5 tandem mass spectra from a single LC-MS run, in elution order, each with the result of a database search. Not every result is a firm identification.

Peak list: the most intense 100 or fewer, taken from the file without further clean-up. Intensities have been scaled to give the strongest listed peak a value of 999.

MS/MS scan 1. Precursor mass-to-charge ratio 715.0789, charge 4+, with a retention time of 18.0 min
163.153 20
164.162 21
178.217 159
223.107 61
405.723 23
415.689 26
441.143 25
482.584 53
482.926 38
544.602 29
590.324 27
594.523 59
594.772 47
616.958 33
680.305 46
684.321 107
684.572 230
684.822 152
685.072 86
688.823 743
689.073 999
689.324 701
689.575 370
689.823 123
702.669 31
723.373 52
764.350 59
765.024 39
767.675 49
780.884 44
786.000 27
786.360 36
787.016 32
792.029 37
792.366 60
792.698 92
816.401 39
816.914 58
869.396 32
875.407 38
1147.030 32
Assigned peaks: no ion series assigned
Candidate: no peptide assigned

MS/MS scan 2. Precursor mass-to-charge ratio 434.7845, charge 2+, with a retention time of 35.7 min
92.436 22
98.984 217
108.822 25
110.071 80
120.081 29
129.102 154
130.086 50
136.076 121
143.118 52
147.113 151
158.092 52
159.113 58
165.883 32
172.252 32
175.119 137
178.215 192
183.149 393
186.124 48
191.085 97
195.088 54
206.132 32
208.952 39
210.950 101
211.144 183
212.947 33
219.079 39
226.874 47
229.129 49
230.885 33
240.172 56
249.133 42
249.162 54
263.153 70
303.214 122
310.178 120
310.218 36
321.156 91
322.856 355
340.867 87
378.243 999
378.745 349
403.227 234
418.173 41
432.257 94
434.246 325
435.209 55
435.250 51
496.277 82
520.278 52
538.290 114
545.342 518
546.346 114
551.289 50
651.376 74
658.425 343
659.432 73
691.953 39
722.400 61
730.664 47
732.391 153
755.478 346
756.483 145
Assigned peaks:
175.119  y1
303.214  y2
432.257  y3
545.342  y4
658.425  y5
755.478  y6
378.243  y6^2+
211.144  b2
158.092  y1-NH3
183.149  a2
378.745  y6^2+ iso1
546.346  y4 iso1
659.432  y5 iso1
756.483  y6 iso1
Candidate: IPILEKR
Certainty: 95%
Mods: none; Calculated mass: 867.5542 Da; Backbone bonds with an ion: 6 of 6

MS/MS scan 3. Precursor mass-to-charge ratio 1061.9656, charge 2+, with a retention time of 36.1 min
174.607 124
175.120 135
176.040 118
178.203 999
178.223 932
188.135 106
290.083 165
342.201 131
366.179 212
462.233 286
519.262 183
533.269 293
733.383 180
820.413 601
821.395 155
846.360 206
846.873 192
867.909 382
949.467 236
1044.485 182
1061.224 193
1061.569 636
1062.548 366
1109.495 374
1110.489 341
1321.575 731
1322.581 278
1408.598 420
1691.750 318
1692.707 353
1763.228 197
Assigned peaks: no ion series assigned
Candidate: no peptide assigned

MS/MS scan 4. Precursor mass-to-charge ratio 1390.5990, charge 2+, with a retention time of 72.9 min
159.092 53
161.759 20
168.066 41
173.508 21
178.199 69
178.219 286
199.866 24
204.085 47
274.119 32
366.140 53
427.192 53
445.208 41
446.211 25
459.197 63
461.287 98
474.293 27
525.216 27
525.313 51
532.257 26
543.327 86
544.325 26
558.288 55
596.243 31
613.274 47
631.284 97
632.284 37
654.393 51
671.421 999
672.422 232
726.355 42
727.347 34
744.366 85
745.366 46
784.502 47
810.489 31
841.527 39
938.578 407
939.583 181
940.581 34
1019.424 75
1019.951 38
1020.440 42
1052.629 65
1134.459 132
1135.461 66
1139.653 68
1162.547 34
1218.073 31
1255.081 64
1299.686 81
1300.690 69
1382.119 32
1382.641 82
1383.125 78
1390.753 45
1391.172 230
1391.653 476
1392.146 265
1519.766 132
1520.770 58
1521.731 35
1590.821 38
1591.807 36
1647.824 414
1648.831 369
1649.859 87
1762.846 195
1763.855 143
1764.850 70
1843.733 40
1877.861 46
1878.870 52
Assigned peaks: no ion series assigned
Candidate: no peptide assigned

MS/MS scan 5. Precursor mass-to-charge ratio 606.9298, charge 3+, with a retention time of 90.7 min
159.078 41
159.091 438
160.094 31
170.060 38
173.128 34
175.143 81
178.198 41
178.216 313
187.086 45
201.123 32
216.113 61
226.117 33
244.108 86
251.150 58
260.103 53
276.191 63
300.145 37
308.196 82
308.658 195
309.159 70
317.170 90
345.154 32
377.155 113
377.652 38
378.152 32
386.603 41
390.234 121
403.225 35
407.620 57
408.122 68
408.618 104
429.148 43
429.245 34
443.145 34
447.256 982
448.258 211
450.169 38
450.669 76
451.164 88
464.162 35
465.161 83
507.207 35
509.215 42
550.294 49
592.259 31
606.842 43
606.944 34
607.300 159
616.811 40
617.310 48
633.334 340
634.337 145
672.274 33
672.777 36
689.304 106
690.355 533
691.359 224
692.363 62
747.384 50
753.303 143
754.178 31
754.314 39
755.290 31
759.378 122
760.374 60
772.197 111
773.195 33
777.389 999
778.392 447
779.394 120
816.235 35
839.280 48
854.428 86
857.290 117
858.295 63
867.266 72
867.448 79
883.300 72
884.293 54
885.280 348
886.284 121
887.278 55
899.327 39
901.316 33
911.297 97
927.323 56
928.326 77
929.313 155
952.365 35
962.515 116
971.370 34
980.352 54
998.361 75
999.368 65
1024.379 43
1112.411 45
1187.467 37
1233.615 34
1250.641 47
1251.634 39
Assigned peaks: no ion series assigned
Candidate: not identified

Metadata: Sampled organism(s): Macaca mulatta. High Select depletion of abundant plasma proteins, detergent-cocktail extraction, precipitation and on-pellet trypsin digestion (SEPOD); nano-LC on 65 cm CSH C18 column, 180 min gradient, Orbitrap Fusion Lumos DDA, 240k MS1, HCD MS2 in Orbitrap. The sample: material: depleted plasma; health: cortical injury of primary motor cortex; time: 14 days after injury (before second infusion). Digestion was done with trypsin. Instrument: Orbitrap Fusion Lumos; fragmentation: HCD.